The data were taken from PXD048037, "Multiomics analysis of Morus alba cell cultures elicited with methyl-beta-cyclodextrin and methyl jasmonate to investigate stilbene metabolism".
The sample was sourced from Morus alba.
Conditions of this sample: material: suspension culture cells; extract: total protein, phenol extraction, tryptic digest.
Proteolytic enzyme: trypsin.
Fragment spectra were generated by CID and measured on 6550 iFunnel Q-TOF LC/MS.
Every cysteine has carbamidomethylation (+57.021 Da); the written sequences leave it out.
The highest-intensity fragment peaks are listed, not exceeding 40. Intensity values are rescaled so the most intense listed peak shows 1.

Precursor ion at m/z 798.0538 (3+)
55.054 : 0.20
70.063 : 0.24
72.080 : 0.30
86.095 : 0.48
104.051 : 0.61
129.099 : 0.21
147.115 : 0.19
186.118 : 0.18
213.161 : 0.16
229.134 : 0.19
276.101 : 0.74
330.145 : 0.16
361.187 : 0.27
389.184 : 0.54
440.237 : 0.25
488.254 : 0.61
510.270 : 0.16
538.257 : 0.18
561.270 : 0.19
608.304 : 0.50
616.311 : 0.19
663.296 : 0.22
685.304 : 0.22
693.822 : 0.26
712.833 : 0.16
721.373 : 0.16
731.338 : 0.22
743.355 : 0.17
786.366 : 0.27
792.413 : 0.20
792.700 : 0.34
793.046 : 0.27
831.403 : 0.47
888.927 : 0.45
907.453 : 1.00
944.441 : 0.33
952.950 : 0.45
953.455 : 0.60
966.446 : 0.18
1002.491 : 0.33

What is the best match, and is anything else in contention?
SGMLVQDPSKDNNVDAIFDQAK (firm, 99%)

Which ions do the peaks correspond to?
[(147.115, "y1"), (608.304, "y5"), (792.413, "y7"), (907.453, "y8"), (831.403, "y15^2+"), (888.927, "y16^2+"), (952.950, "y17^2+"), (1002.491, "y18^2+"), (276.101, "b3"), (389.184, "b4"), (488.254, "b5"), (616.311, "b6"), (731.338, "b7"), (693.822, "b13^2+"), (743.355, "b14^2+"), (966.446, "b18^2+"), (944.441, "y17-NH3^2+"), (685.304, "b13-NH3^2+"), (361.187, "a4"), (213.161, "internal LV"), (70.063, "Imm-P"), (72.080, "Imm-V"), (86.095, "Imm-L/I"), (104.051, "Imm-M"), (953.455, "y17^2+ isotope")]

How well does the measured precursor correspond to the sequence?
The calculated m/z is 798.0532, so the error is +0.8 ppm.

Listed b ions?
b3, b4, b5, b6, b7, b13, b14 and b18.

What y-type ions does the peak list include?
y1, y5, y7, y8, y15, y16, y17 and y18.